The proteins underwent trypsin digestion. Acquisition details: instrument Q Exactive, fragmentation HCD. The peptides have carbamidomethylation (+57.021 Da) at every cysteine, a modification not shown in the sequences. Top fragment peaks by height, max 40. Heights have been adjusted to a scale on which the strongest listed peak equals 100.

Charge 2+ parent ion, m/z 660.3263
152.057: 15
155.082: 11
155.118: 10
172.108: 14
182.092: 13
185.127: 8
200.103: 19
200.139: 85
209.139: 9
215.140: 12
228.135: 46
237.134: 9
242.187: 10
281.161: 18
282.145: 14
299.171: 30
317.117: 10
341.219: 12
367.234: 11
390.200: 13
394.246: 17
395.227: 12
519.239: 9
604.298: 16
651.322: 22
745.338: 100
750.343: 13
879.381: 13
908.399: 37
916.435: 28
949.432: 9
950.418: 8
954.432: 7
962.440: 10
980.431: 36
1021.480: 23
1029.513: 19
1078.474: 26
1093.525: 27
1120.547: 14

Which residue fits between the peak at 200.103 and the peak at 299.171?
Difference 99.068, in line with valine (V) (residue mass 99.068).

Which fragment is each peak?
* 390.200 = y_3 +NEK
* 519.239 = y_4 +E
* 745.338 = y_6 +PE
* 908.399 = y_7 +Y
* 1021.480 = y_8 +L
* 1120.547 = y_9 +V
* 200.103 = b_2 +QA
* 299.171 = b_3 +V
* 182.092 = b_2-H2O
* 281.161 = b_3-H2O
* 282.145 = b_3-NH3
* 394.246 = b_4-H2O
* 395.227 = b_4-NH3
* 172.108 = a_2
* 651.322 = precursor-H2O^2

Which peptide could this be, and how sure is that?
1) QAVLYPEENEK (prob. 0.99)

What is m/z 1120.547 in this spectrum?
The identity of the m/z 1120.547 peak is y_9: the last 9 residues (VLYPEENEK), charge 1+.

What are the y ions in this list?
y3, y4, y6, y7, y8 and y9.

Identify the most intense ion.
Identity of m/z 745.338: y_6 - the last 6 residues (PEENEK), charge 1+.

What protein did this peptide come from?
Haem-binding uptake Tiki superfamily ChaN domain-containing protein (aq_1477, O67454), residues 240 to 250.